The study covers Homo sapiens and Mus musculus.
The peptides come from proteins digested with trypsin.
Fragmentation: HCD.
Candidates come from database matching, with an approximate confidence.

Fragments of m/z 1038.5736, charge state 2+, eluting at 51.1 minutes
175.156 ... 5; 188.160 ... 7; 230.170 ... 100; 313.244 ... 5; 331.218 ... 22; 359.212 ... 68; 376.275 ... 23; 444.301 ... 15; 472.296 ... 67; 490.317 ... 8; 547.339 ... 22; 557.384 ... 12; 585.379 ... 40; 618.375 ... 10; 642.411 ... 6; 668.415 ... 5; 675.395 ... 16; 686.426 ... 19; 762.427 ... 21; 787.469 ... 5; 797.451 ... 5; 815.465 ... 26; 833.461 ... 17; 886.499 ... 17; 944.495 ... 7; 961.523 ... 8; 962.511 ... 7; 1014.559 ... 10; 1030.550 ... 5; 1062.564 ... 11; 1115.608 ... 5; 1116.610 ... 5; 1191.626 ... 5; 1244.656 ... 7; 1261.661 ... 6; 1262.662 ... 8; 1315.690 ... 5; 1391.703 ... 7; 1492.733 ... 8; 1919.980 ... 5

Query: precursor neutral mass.
2075.133 Da, from (m/z − 1.00728) × 2.

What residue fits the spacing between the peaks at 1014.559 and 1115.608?
Between the peaks lies a gap of 101.049, matching threonine (T), for which the residue mass is 101.048.

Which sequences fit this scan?
[TMT6plex]-ELITEAQTQASGAGNK[TMT6plex]
Est. probability: 99%
Could also be: none

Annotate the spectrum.
376.275: y1 | 490.317: y2 | 547.339: y3 | 618.375: y4 | 675.395: y5 | 762.427: y6 | 833.461: y7 | 961.523: y8 | 1062.564: y9 | 1261.661: y11 | 359.212: b1 | 472.296: b2 | 585.379: b3 | 686.426: b4 | 815.465: b5 | 886.499: b6 | 1014.559: b7 | 1115.608: b8 | 944.495: y8-NH3 | 1244.656: y11-NH3 | 668.415: b4-H2O | 797.451: b5-H2O | 331.218: a1 | 444.301: a2 | 557.384: a3 | 787.469: a5 | 230.170: whole tag | 1116.610: b8 iso1 | 1262.662: y11 iso1

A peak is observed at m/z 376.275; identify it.
For m/z 376.275, the assignment is y1: the last residue (K), charge 1+.

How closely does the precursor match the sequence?
The calculated m/z is 1038.5705, so the error is +3.0 ppm.

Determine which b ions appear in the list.
b1, b2, b3, b4, b5, b6, b7 and b8.

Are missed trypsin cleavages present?
None present.